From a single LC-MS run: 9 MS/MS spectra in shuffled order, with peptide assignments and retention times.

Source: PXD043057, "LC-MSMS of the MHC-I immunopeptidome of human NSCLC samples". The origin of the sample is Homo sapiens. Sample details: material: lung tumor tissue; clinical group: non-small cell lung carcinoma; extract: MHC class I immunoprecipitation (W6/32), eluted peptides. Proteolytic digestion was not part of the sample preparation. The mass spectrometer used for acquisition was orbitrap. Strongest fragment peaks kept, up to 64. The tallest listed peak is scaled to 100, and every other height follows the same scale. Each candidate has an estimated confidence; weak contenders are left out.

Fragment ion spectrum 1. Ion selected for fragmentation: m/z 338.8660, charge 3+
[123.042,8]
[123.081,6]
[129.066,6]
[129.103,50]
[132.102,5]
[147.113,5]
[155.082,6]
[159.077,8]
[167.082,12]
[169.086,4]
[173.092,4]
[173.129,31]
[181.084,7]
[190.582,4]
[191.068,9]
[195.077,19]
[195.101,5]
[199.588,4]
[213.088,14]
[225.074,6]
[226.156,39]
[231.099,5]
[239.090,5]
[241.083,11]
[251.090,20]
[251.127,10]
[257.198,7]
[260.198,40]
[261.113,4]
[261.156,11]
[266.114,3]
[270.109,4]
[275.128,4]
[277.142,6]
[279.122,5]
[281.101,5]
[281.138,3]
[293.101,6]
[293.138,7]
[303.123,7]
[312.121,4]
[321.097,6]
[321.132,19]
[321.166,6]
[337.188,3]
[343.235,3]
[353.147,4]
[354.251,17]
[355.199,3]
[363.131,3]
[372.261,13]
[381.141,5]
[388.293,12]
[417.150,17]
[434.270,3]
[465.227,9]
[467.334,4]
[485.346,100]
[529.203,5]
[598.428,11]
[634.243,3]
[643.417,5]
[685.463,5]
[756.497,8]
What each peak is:
132.10	y1
260.20	y2
388.29	y3
485.35	y4
598.43	y5
685.46	y6
343.24	y6++
756.50	y7
467.33	y4-H2O
434.27	y8-H2O++
241.08	b2-H2O
312.12	b3-H2O
231.10	a2
354.25	internal PKK
Ranked matches:
* EEASIPKKL | firm
Retention time: 47.9 min

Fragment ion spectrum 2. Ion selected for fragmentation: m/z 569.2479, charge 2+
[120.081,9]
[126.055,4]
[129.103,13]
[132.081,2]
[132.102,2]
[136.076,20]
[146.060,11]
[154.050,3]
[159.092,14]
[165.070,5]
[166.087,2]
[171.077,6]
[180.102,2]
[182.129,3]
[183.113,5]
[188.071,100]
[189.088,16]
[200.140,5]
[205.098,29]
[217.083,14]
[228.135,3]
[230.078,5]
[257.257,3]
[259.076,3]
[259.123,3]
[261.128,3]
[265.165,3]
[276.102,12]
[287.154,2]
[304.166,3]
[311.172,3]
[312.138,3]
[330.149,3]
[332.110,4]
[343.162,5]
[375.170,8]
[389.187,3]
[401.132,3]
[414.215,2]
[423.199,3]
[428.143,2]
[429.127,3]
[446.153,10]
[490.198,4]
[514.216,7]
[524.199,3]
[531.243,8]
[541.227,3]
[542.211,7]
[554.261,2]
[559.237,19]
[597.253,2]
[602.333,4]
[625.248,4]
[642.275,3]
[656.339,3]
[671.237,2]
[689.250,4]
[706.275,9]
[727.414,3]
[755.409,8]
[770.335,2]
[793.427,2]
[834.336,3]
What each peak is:
205.10	y1
304.17	y2
217.08	b2
332.11	b3
446.15	b4
559.24	b5
706.28	b6
834.34	b7
414.22	y3-H2O
428.14	b4-H2O
429.13	b4-NH3
541.23	b5-H2O
542.21	b5-NH3
642.28	b6-CH4SO
689.25	b6-NH3
770.34	b7-CH4SO
189.09	a2
531.24	a5
343.16	internal DNI
375.17	internal NIM(ox)
389.19	internal IM(ox)Q
490.20	internal DNIM(ox)
159.09	Imm-W
Ranked matches:
* SEDNIM(ox)QVW | firm
Retention time: 81.5 min

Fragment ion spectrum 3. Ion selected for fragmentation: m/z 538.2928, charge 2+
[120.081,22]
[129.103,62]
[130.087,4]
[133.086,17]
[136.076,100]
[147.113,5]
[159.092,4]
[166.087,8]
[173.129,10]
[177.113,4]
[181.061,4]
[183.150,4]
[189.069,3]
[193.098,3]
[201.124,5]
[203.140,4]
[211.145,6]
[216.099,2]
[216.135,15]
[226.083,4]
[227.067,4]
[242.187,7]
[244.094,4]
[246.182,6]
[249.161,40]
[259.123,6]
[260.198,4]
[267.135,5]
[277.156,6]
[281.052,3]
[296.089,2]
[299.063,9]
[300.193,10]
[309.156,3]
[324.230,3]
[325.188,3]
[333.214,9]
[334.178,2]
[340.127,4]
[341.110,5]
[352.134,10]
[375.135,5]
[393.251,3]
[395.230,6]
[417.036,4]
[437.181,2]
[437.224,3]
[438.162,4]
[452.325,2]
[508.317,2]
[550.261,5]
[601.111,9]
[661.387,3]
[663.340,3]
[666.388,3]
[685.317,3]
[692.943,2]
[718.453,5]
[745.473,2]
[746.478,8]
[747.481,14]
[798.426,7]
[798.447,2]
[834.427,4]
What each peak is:
166.09	y1
267.14	y2
395.23	y3
508.32	y4
718.45	y6
244.09	b2
226.08	b2-H2O
227.07	b2-NH3
340.13	b3-H2O
341.11	b3-NH3
437.18	b4-H2O
438.16	b4-NH3
550.26	b5-H2O
216.10	a2
120.08	Imm-F
Ranked matches:
* QDNPLLKTF | firm
Retention time: 92.2 min

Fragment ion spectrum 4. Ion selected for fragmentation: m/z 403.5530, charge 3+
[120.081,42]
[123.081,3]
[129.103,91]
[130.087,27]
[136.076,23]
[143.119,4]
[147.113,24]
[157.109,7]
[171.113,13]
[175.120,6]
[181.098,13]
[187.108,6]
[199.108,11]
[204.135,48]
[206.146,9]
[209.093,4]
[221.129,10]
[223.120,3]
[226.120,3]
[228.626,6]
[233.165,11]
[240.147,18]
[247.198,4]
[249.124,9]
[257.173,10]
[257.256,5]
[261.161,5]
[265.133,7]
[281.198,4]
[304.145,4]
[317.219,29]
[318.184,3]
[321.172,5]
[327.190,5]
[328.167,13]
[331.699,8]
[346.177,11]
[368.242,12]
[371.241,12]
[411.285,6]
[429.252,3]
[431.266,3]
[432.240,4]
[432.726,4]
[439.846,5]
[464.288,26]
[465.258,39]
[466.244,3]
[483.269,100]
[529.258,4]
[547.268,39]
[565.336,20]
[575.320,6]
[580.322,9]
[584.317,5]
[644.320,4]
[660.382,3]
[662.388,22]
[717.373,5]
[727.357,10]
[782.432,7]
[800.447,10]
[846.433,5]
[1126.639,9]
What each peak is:
147.11	y1
204.14	y2
317.22	y3
464.29	y4
565.34	y5
662.39	y6
331.70	y6++
304.15	b2
432.24	b3
547.27	b4
644.32	b5
129.10	y1-H2O
130.09	y1-NH3
187.11	y2-NH3
240.15	b2-CH4SO
368.24	b3-CH4SO
483.27	b4-CH4SO
529.26	b4-H2O
265.13	b4-H2O++
580.32	b5-CH4SO
727.36	b6-H2O
318.18	internal FLG
328.17	internal PTF-H2O
346.18	internal PTF
120.08	Imm-F
Ranked matches:
* RM(ox)KDPTFLGK | firm
Retention time: 42.0 min

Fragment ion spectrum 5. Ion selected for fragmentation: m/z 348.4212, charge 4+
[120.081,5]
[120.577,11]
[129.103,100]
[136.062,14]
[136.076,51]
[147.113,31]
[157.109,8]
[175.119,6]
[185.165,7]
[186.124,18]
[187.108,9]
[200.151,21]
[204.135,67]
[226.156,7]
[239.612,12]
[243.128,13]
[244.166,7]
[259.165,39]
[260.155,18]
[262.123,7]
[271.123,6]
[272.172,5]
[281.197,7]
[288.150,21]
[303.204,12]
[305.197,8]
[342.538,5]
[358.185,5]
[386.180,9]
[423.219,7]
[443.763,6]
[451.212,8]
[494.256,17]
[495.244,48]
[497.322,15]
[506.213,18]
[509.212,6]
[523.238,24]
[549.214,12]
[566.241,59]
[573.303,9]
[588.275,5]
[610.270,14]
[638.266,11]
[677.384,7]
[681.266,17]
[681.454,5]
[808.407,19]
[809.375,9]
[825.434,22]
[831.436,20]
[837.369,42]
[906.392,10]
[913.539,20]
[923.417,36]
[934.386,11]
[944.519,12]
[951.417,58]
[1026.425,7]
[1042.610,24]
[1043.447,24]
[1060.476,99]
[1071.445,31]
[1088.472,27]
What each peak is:
147.11	y1
204.14	y2
303.20	y3
825.43	y7
288.15	b2
451.21	b3
566.24	b4
681.27	b5
837.37	b6
951.42	b7
1088.47	b8
129.10	y1-H2O
186.12	y2-H2O
187.11	y2-NH3
808.41	y7-NH3
271.12	b2-NH3
549.21	b4-NH3
934.39	b7-NH3
1071.45	b8-NH3
260.16	a2
423.22	a3
809.38	a6
923.42	a7
1060.48	a8
386.18	internal DRN
523.24	internal DRNH
136.08	Imm-Y
Ranked matches:
* RMYDDRNHVGK | firm
Retention time: 16.2 min

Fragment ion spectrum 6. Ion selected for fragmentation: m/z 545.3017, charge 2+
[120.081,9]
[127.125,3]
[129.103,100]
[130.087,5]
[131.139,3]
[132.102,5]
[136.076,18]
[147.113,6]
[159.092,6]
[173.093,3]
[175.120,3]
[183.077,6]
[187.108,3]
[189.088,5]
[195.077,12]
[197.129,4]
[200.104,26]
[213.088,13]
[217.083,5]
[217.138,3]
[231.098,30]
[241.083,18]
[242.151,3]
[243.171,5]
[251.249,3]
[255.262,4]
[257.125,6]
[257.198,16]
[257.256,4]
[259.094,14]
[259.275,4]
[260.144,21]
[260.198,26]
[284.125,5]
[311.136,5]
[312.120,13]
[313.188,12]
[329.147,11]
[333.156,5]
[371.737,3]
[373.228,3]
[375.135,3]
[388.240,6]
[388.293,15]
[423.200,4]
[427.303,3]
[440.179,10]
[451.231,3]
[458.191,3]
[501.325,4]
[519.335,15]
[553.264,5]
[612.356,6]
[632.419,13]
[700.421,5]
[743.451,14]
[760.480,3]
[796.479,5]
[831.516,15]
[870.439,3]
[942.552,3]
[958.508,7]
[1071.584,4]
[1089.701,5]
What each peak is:
132.10	y1
260.20	y2
388.29	y3
519.34	y4
632.42	y5
760.48	y6
831.52	y7
259.09	b2
458.19	b4
958.51	b8
243.17	y2-NH3
501.33	y4-H2O
743.45	y6-NH3
942.55	y8-H2O
241.08	b2-H2O
312.12	b3-H2O
440.18	b4-H2O
553.26	b5-H2O
231.10	a2
311.14	internal EAQ-H2O
313.19	internal AQI
329.15	internal EAQ
373.23	internal IMK
388.24	internal MKK
Ranked matches:
* EEAQIMKKL | firm
Retention time: 60.6 min

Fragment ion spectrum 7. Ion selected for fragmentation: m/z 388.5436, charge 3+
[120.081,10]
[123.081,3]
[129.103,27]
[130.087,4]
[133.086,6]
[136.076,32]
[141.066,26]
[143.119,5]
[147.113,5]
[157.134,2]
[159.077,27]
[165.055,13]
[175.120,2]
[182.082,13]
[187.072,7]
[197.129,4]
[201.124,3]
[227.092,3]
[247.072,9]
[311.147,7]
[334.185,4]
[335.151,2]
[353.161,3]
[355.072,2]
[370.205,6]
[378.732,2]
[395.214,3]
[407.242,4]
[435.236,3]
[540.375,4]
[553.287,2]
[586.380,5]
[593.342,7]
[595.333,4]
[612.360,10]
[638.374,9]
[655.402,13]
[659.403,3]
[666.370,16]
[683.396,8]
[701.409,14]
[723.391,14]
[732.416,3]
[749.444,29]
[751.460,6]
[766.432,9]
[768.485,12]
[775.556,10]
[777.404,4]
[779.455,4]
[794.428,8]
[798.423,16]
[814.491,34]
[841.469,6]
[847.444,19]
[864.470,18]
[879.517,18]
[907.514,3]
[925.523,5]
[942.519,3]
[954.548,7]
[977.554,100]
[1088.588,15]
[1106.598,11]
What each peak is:
182.08	y1
593.34	y5
749.44	y6
864.47	y7
977.55	y8
1106.60	y9
187.07	b2
798.42	b7
435.24	b8++
732.42	y6-NH3
847.44	y7-NH3
1088.59	y9-H2O
159.08	a2
136.08	Imm-Y
Ranked matches:
* GEIDRARAIY | firm
Retention time: 50.9 min

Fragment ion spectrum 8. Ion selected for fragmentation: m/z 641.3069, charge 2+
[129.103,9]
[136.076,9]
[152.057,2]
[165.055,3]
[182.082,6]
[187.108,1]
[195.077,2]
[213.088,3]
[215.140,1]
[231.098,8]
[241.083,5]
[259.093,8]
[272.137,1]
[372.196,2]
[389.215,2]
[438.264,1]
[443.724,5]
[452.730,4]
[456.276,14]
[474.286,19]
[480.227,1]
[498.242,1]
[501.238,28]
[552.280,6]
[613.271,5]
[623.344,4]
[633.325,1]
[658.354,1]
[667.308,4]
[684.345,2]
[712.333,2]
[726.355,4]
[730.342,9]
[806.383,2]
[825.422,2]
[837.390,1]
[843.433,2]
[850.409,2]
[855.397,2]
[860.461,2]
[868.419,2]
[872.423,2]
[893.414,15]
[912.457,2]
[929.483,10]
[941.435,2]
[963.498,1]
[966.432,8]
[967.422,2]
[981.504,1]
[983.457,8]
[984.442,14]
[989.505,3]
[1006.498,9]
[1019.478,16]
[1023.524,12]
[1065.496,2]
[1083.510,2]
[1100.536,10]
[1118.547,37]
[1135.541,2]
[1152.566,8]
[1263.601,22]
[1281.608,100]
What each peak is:
182.08	y1
552.28	y4
667.31	y5
1023.52	y8
1152.57	y9
259.09	b2
730.34	b6
443.72	b7++
501.24	b8++
1100.54	b9
806.38	y6-NH3
893.41	y7-NH3
1006.50	y8-NH3
1135.54	y9-NH3
241.08	b2-H2O
712.33	b6-H2O
983.46	b8-H2O
984.44	b8-NH3
1083.51	b9-NH3
231.10	a2
1281.61	parent
136.08	Imm-Y
Ranked matches:
* EELSRDRDVY | firm
Retention time: 37.9 min

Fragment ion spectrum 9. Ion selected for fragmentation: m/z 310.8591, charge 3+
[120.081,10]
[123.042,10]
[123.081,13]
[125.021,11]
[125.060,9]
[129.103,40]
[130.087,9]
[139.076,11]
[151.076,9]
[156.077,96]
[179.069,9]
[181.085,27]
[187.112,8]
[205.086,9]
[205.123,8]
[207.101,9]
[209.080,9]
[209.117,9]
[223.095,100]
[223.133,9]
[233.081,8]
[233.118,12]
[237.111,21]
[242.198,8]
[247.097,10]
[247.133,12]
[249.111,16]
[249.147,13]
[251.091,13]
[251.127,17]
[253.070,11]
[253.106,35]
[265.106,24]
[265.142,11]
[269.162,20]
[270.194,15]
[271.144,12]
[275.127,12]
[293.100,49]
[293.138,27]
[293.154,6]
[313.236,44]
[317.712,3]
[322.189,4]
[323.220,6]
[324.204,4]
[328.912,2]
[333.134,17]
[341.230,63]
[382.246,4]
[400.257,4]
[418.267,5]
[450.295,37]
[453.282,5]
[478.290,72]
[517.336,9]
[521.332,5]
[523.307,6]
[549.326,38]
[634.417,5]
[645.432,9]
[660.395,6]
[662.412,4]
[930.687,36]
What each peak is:
156.08	y1
269.16	y2
382.25	y3
453.28	y4
270.19	b2
341.23	b3
478.29	b4
549.33	b5
662.41	b6
323.22	b3-H2O
324.20	b3-NH3
242.20	a2
313.24	a3
450.30	a4
521.33	a5
634.42	a6
322.19	internal LAH
Ranked matches:
* RLAHALLH | firm
Retention time: 36.4 min